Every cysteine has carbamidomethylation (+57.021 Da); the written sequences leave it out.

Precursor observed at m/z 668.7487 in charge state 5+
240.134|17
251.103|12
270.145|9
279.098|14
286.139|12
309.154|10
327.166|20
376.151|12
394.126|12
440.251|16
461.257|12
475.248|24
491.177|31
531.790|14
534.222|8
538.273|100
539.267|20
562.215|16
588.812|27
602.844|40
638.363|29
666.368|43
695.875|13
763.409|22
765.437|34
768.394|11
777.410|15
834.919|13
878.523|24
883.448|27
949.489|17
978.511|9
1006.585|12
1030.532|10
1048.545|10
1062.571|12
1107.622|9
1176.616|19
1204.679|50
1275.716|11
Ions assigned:
int. DY-CO: 251.103
int. PTA: 270.145
int. DY: 279.098
b3: 286.139
int. PTQ-H2O: 309.154
int. PTQ: 327.166
int. PDY: 376.151
int. DYD: 394.126
int. PTQL: 440.251
int. PDYD: 491.177
y4: 538.273
int. PDYDA: 562.215
y10(2+): 602.844
y11(2+): 638.363
y5: 666.368
y12(2+): 695.875
y6: 765.437
y13(2+): 777.410
y14(2+): 834.919
y7: 878.523
y15(2+): 883.448
y8: 1006.585
b11-H2O: 1030.532
b11: 1048.545
y9: 1107.622
y10: 1204.679
y11: 1275.716
Peptide: EGVPTAVSHGLWLNIPDYDAPTQLVKPHER (confidence 90%)
Modified residues: none | Formula: C151H231N41O45 | Calculated mass: 3338.7048 Da | Share of listed intensity explained: 74% | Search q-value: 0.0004 | Measured neutral mass: 3338.707 Da

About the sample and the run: Protease: trypsin. These are HCD spectra.